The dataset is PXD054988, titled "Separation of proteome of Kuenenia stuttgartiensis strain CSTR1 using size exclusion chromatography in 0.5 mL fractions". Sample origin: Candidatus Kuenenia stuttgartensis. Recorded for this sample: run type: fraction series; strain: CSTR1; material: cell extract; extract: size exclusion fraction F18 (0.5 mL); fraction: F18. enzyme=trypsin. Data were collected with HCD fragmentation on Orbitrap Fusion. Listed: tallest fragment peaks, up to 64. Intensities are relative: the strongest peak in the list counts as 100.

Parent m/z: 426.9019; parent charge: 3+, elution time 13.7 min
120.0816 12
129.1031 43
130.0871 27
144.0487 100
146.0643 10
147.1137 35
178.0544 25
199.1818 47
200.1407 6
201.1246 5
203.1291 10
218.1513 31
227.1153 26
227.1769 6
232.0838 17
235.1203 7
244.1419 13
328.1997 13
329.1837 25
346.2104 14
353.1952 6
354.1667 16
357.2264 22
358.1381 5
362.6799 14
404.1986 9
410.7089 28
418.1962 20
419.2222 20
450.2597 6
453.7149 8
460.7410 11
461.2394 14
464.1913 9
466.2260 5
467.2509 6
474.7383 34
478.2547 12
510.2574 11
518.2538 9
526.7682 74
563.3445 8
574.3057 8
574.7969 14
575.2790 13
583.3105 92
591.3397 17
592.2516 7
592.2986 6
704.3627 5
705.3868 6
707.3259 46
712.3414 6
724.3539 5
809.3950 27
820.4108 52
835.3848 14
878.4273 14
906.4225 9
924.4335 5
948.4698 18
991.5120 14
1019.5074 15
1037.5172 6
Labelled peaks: 147.1137 [y1+ +K]; 218.1513 [y2+ +A]; 346.2104 [y3+ +Q]; 461.2394 [y4+ +D]; 575.2790 [y5+ +N]; 712.3414 [y6+ +H]; 809.3950 [y7+ +P]; 526.7682 [y9++ +SR]; 583.3105 [y10++ +L]; 227.1769 [b2+ +IL]; 467.2509 [b8++]; 129.1031 [y1-H2O+]; 130.0871 [y1-NH3+]; 200.1407 [y2-H2O+]; 201.1246 [y2-NH3+]; 328.1997 [y3-H2O+]; 329.1837 [y3-NH3+]; 948.4698 [y8-NH3+]; 474.7383 [y8-NH3++]; 518.2538 [y9-NH3++]; 574.3057 [y10-H2O++]; 574.7969 [y10-NH3++]; 199.1818 [a2+]; 235.1203 [internal PH]; 244.1419 [internal SR]; 357.2264 [internal LSR]; 358.1381 [internal NDQ]; 464.1913 [internal PHND]; 478.2547 [internal SRPH]; 592.2516 [internal PHNDQ]
Assignment: ILSRPHNDQAK - 99%
Modified residues: none; Precursor mass error: -0.1 ppm; Backbone bonds with an ion: 9 of 10; From protein: Serine hydroxymethyltransferase (glyA, A0A2C9CE24); Protein positions: 383-393; Precursor neutral mass: 1277.684 Da; Order not shown by the fragments: S3-R4